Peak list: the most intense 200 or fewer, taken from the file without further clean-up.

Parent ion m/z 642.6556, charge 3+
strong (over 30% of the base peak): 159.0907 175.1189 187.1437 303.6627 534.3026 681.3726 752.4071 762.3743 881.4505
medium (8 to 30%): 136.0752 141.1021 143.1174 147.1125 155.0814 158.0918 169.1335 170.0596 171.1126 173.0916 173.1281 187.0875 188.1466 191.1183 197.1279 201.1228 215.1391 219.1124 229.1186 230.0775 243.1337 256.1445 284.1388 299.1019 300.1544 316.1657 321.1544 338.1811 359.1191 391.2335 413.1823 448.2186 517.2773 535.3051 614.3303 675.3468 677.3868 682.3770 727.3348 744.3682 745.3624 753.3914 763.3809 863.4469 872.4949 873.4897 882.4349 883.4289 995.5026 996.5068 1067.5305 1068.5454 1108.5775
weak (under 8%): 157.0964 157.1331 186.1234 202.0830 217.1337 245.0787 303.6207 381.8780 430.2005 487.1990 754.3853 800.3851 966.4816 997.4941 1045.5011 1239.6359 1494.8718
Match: K[+57.0215]FDLNSPWEAFPVYR (70%); [+57.0215]-KFDLNSPWEAFPVYR (20%)
Matched peaks (top candidate): 136.0752 -> Imm-Y; 158.0918 -> y1-NH3; 159.0907 -> Imm-W; 169.1335 -> internal-PV-CO; 175.1189 -> y1; 191.1183 -> internal-AF-CO; 197.1279 -> internal-PV; 201.1228 -> internal-DL-CO; 202.0830 -> internal-NS; 219.1124 -> internal-AF; 229.1186 -> internal-DL; 256.1445 -> internal-PW-CO; 284.1388 -> internal-PW; 316.1657 -> b2-NH3; 321.1544 -> y2-NH3; 338.1811 -> y2; 413.1823 -> internal-PWE; 448.2186 -> b3; 517.2773 -> y4-NH3; 534.3026 -> y4; 535.3051 -> y4 M+1; 675.3468 -> b5; 681.3726 -> y5; 682.3770 -> y5 M+1; 744.3682 -> b6-H2O; 745.3624 -> b12^2; 752.4071 -> y6; 762.3743 -> b6; 763.3809 -> b6 M+1; 863.4469 -> y7-H2O; 881.4505 -> y7; 1045.5011 -> b8; 1067.5305 -> y8

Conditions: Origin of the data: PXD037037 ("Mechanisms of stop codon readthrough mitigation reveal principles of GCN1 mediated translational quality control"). Species in the dataset: Caenorhabditis elegans and Homo sapiens. Digestion of the proteins employed trypsin. Fragmentation was carried out by HCD, with Q Exactive HF as the instrument.